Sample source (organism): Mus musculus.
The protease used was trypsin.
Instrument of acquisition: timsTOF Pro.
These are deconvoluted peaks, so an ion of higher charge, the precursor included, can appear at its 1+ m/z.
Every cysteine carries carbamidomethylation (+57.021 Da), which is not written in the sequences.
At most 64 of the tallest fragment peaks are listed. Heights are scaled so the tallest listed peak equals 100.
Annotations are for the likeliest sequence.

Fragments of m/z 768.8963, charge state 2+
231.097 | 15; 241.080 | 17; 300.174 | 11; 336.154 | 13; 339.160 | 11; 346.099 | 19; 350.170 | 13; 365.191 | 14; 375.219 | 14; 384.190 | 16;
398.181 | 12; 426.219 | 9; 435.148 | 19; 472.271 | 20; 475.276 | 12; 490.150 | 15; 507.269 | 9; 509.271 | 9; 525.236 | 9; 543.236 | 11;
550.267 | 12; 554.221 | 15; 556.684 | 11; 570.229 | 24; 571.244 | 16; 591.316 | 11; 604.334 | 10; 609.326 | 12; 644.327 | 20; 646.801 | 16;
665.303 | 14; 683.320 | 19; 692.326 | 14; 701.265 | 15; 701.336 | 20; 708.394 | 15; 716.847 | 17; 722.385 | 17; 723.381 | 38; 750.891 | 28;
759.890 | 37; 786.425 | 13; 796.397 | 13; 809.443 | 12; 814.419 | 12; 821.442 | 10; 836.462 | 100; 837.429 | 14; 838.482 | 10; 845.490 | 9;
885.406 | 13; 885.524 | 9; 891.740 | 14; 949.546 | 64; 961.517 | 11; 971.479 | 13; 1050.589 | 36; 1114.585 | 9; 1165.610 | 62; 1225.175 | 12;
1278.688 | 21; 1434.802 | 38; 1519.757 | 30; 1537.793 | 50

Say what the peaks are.
mz,ion
231.097,a2
241.080,b2-H2O
365.191,int. LNH
375.219,y3
472.271,y4
475.276,y8(2+)
591.316,y5-H2O
609.326,y5
683.320,b6-H2O
701.336,b6
723.381,y6
759.890,precursor-H2O(2+)
786.425,a7
796.397,b7-H2O
814.419,b7
836.462,y7
949.546,y8
1050.589,y9
1165.610,y10
1278.688,y11

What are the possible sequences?
EELDTLLNHPDIK
Posterior probability: 0.99